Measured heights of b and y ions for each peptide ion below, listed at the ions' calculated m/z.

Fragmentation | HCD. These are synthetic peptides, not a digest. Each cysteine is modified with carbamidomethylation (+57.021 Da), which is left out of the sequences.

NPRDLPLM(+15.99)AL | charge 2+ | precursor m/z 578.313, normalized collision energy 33
132.102: 14 <y1>
203.139: 22 <y2>
298.661: 6 <b5 2+>
347.188: 49 <b6 2+>
350.174: 13 <y3>
368.204: 2 <b3>
403.730: 15 <b7 2+>
463.258: 8 <y4>
477.247: 27 <b8 2+>
483.231: 19 <b4>
512.766: 4 <b9 2+>
560.311: 10 <y5>
596.315: 73 <b5>
693.368: 4 <b6>
806.452: 100 <b7>
953.487: 23 <b8>
1024.524: 7 <b9>

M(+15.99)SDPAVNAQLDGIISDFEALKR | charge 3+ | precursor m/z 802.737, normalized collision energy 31
175.119: 22 <y1>
235.075: 72 <b2>
244.171: 3 <y4 2+>
303.214: 6 <y2>
350.102: 69 <b3>
416.298: 5 <y3>
447.154: 4 <b4>
483.256: 8 <y8 2+>
487.335: 11 <y4>
518.192: 17 <b5>
539.798: 18 <y9 2+>
616.378: 7 <y5>
617.260: 24 <b6>
624.851: 6 <y11 2+>
682.364: 4 <y12 2+>
731.303: 8 <b7>
738.906: 8 <y13 2+>
763.446: 24 <y6>
838.454: 12 <y15 2+>
878.473: 16 <y7>
895.476: 43 <y16 2+>
930.399: 9 <b9>
945.010: 22 <y17 2+>
965.505: 63 <y8>
980.529: 11 <y18 2+>
1029.055: 100 <y19 2+>
1078.589: 65 <y9>
1086.568: 12 <y20 2+>
1130.084: 3 <y21 2+>
1191.673: 7 <y10>
1215.531: 7 <b12>
1248.695: 26 <y11>
1363.722: 31 <y12>
1476.806: 17 <y13>
1604.864: 7 <y14>
1675.901: 2 <y15>
1789.944: 3 <y16>

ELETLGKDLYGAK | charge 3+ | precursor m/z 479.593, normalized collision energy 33
147.113: 42 <y1>
218.150: 19 <y2>
219.621: 6 <y4 2+>
243.134: 12 <b2>
275.171: 60 <y3>
397.724: 16 <y7 2+>
426.235: 100 <y8 2+>
438.235: 62 <y4>
482.777: 72 <y9 2+>
533.301: 65 <y10 2+>
551.319: 27 <y5>
597.822: 40 <y11 2+>
654.364: 5 <y12 2+>
666.346: 65 <y6>
794.441: 11 <y7>
851.462: 69 <y8>
964.546: 11 <y9>
1065.594: 2 <y10>

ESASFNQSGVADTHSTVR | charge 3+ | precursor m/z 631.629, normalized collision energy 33
175.119: 16 <y1>
217.082: 14 <b2>
274.187: 4 <y2>
288.119: 6 <b3>
300.167: 10 <y5 2+>
350.690: 20 <y6 2+>
375.151: 5 <b4>
375.235: 9 <y3>
408.204: 13 <y7 2+>
443.723: 42 <y8 2+>
462.267: 42 <y4>
493.257: 11 <y9 2+>
521.767: 38 <y10 2+>
565.283: 55 <y11 2+>
599.326: 28 <y5>
629.313: 12 <y12 2+>
636.262: 1 <b6>
686.334: 34 <y13 2+>
700.374: 51 <y6>
759.868: 11 <y14 2+>
803.384: 12 <y15 2+>
815.401: 50 <y7>
838.903: 2 <y16 2+>
886.438: 100 <y8>
985.506: 15 <y9>
1042.528: 50 <y10>
1129.560: 56 <y11>
1257.618: 7 <y12>
1371.661: 1 <y13>

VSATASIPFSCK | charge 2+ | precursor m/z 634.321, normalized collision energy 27
147.113: 3 <y1>
187.108: 13 <b2>
258.145: 4 <b3>
307.143: 4 <y2>
359.193: 10 <b4>
394.175: 5 <y3>
430.230: 5 <b5>
505.752: 2 <y9 2+>
517.262: 2 <b6>
541.271: 3 <y10 2+>
584.787: 1 <y11 2+>
630.346: 2 <b7>
638.297: 100 <y5>
751.381: 15 <y6>
838.413: 46 <y7>
909.450: 38 <y8>
1010.498: 28 <y9>
1081.535: 21 <y10>
1168.567: 11 <y11>